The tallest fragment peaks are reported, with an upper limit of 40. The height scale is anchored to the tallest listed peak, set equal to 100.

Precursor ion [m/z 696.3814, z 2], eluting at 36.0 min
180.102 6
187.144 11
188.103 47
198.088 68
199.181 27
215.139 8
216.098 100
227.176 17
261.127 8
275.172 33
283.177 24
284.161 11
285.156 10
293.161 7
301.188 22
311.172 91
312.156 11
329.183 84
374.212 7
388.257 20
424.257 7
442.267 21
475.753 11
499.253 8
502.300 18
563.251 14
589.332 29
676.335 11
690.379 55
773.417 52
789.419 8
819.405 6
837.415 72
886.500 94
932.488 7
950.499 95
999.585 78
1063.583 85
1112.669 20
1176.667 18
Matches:
- NTIIIM(+15.99)TSNIGAK (99%)
Precursor mass error: -0.5 ppm | Bonds covered: 9 of 12 | From protein: ATP-dependent Clp protease, ATP-binding subunit ClpC (clpC, Q8KFX9) | Protein positions: 673-685 | Protein's organism: Chlorobaculum tepidum | Stretches of unproven order: N1-T2, G11-K13
Assignments:
275.172 → y3
388.257 → y4
502.300 → y5
589.332 → y6
690.379 → y7
837.415 → y8
950.499 → y9
475.753 → y9++
1063.583 → y10
1176.667 → y11
216.098 → b2
329.183 → b3
442.267 → b4
773.417 → y8-CH4SO
819.405 → y8-H2O
886.500 → y9-CH4SO
932.488 → y9-H2O
999.585 → y10-CH4SO
1112.669 → y11-CH4SO
198.088 → b2-H2O
311.172 → b3-H2O
312.156 → b3-NH3
424.257 → b4-H2O
188.103 → a2
301.188 → a3
187.144 → int(TI-CO)
199.181 → int(II-CO)
215.139 → int(TI)
227.176 → int(II)
261.127 → int(IM(+15.99))
285.156 → int(NIG)
374.212 → int(IIM(+15.99))

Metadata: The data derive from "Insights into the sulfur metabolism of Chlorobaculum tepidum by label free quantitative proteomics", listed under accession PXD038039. The specimen is from Chlorobaculum tepidum TLS. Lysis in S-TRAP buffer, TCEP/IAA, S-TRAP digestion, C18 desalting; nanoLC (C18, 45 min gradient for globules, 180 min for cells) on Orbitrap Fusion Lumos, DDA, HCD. Experimental condition: material: extracellular sulfur globules; time: 40 hours post incubation. Proteolysis: trypsin. Peptide fragmentation: HCD.